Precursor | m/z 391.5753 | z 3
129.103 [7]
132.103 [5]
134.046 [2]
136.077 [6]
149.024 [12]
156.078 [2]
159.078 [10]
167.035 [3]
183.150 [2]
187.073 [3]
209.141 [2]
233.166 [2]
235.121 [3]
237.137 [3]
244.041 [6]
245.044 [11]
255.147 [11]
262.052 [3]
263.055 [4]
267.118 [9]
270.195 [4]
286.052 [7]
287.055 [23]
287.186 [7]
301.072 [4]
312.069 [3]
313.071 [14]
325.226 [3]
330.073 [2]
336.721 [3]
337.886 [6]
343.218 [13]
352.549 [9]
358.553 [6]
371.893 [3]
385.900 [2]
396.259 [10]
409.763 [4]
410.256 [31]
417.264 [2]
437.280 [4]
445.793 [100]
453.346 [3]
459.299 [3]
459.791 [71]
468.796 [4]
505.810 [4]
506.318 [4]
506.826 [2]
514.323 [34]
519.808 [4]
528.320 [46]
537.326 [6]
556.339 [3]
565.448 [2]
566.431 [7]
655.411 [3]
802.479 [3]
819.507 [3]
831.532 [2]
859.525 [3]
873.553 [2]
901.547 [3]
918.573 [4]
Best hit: RLFRVFVHV, probability 99%
Molecular formula: C57H89N17O10; Theoretical neutral mass: 1171.6978 Da; Mass error: +5.3 ppm; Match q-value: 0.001; Observed mass: 1171.704 Da; Residues the ladder does not order: R1-L2
Assigned peaks:
| m/z | ion |
|---|---|
| 237.137 | y_2-18 |
| 255.147 | y_2 |
| 270.195 | b_2 |
| 287.186 | b_4^2+ |
| 336.721 | b_5^2+ |
| 385.900 | precursor-17^3+ |
| 410.256 | b_6^2+ |
| 417.264 | b_3 |
| 459.791 | b_7^2+ |
| 519.808 | b_8-17^2+ |
| 528.320 | b_8^2+ |
| 556.339 | b_4-17 |
| 655.411 | b_5-17 |
| 802.479 | b_6-17 |
| 819.507 | b_6 |
| 901.547 | b_7-17 |
| 918.573 | b_7 |

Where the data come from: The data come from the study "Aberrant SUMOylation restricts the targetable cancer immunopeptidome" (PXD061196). The sample was taken from Homo sapiens. The study asks how aberrant SUMOylation shapes the HLA class-I immunopeptidome of lymphoma and other cancer cells. A panel of lymphoma cell lines was profiled by HLA-I ligandomics, and selected lines were treated with the SUMOylation inhibitor subasumstat (TAK-981), IFN-gamma or both. This deposit holds a single HLA class-I ligand run from one untreated panel cell line. The peptides were analyzed without enzymatic digestion. Spectra from Q Exactive, fragmentation method HCD.